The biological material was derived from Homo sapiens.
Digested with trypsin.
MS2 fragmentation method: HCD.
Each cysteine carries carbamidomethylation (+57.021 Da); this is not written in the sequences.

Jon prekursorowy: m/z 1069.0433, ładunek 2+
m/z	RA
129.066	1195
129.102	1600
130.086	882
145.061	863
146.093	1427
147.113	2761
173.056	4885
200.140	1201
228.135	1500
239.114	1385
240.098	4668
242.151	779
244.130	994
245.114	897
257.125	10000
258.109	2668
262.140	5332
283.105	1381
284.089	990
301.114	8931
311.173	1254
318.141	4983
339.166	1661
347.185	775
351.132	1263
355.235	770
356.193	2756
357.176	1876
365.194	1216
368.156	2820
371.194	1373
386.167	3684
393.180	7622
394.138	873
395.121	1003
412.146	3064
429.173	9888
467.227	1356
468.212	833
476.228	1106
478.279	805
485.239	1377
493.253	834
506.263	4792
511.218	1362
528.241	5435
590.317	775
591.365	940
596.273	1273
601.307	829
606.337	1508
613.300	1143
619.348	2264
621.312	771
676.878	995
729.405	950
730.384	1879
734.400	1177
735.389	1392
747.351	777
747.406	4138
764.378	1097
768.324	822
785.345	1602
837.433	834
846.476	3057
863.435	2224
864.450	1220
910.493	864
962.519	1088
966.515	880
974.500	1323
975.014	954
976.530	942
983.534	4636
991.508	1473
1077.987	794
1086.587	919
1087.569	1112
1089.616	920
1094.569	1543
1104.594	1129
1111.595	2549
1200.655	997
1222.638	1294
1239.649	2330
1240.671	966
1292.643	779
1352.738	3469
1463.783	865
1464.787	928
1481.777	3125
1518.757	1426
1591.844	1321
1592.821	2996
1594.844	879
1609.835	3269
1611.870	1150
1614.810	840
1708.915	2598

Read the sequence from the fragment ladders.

Neutral mass 2136.072 Da (precursor m/z 1069.0433, 2+).

y ladder (C-terminus first), start = water + proton (19.018):
y1 147.113: +128.095 = K
y2 262.140: +115.027 = D
y3 393.180: +131.040 = M
y4 506.263: +113.083 = L/I
y5 619.348: +113.085 = L/I
y6 747.406: +128.058 = Q
y7 846.476: +99.070 = V
y8 983.534: +137.058 = H
y9 1111.595: +128.061 = Q
y10 1239.649: +128.054 = Q
y11 1352.738: +113.089 = L/I
y12 1481.777: +129.039 = E
y13 1609.835: +128.058 = Q
y14 1708.915: +99.080 = V
Last y ion to MH+: 428.16 = a gap of unknown composition

b ions in order from the N-terminus, measured from a proton (1.007):
b(n) 173.056: +172.049 = a mass that would fit D + G
b(n) 301.114: +128.058 = Q
b(n) 429.173: +128.059 = Q
b(n) 528.241: +99.068 = V
b(n) 785.345: +257.104 = a mass that would fit A + W, or E + Q

Partial sequence: [172.049]QQVQELQQHVQLLMDK. I and L are not distinguished.

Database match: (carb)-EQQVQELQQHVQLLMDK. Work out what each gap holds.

(carb)-E accounts for the 172.049 gap (calc. 172.048).
Peptide mass: 2136.063 Da (calculated).

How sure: 99%
Fragment ions: 129.102 is y1-H2O, 130.086 is y1-NH3, 145.061 is a1, 147.113 is y1, 173.056 is b1, 200.140 is int. QV-CO, 228.135 is int. QV, 240.098 is int. QE-H2O, 242.151 is int. LQ, 244.130 is y2-H2O, 245.114 is y2-NH3, 257.125 is int. QQ, 258.109 is int. QE, 262.140 is y2, 283.105 is b2-H2O, 284.089 is b2-NH3, 301.114 is b2, 339.166 is int. VQE-H2O, 355.235 is int. QLL, 356.193 is int. QQV, 357.176 is int. VQE, 365.194 is int. QHV, 371.194 is int. QEL, 393.180 is y3, 412.146 is b3-NH3, 429.173 is b3, 478.279 is int. HVQL, 485.239 is int. QVQE, 493.253 is int. QQHV, 506.263 is y4, 511.218 is b4-NH3, 528.241 is b4, 619.348 is y5, 676.878 is y11++, 730.384 is y6-NH3, 747.406 is y6, 768.324 is b6-NH3, 785.345 is b6, 846.476 is y7, 966.515 is y8-NH3, 974.500 is y16-NH3++, 983.534 is y8, 1094.569 is y9-NH3, 1111.595 is y9, 1239.649 is y10, 1352.738 is y11, 1481.777 is y12, 1592.821 is y13-NH3, 1609.835 is y13, 1708.915 is y14